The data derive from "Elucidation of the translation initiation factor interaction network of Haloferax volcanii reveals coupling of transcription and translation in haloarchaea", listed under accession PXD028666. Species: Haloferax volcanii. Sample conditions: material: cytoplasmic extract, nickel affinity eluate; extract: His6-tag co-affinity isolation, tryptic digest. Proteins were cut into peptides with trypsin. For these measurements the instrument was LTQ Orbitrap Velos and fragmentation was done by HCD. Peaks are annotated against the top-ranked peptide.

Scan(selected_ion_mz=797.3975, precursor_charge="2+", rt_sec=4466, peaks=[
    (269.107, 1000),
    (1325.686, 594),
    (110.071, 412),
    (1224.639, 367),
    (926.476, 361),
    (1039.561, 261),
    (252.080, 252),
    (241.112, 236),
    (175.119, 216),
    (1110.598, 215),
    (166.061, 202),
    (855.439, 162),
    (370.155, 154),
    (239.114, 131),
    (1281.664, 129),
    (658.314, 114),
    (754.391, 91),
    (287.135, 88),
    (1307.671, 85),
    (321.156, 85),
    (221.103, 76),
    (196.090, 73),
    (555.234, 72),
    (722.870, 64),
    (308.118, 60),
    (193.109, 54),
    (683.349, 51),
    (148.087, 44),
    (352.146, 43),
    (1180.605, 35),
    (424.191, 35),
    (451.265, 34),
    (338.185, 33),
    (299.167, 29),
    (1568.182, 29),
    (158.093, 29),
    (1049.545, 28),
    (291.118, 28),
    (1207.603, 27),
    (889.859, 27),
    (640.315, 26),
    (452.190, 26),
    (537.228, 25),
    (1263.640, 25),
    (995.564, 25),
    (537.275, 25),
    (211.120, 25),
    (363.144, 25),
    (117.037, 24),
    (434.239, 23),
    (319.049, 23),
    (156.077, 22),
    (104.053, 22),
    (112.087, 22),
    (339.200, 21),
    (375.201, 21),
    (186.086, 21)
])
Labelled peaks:
175.119 y1
338.185 y2
451.265 y3
683.349 y5
754.391 y6
855.439 y7
926.476 y8
1039.561 y9
1110.598 y10
1224.639 y11
1325.686 y12
269.107 b2
370.155 b3
555.234 b5
158.093 y1-NH3
321.156 y2-NH3
434.239 y3-NH3
1207.603 y11-NH3
1307.671 y12-H2O
722.870 y13-H2O++
352.146 b3-H2O
537.228 b5-H2O
241.112 a2
186.086 int(NA)
211.120 int(HT-CO)
221.103 int(HT-H2O)
239.114 int(HT)
287.135 int(TNA)
424.191 int(HTNA)
104.053 immonium M
110.071 immonium H
112.087 immonium R-NH3
Candidate sequences:
1) MHTNALATAMTLYR, 0.99
PTMs: none; Formula: C68H112N20O20S2; Calculated monoisotopic mass: 1592.7803 Da; Matched intensity: 79%; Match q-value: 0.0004; Order not shown by the fragments: M1-H2, M10-T11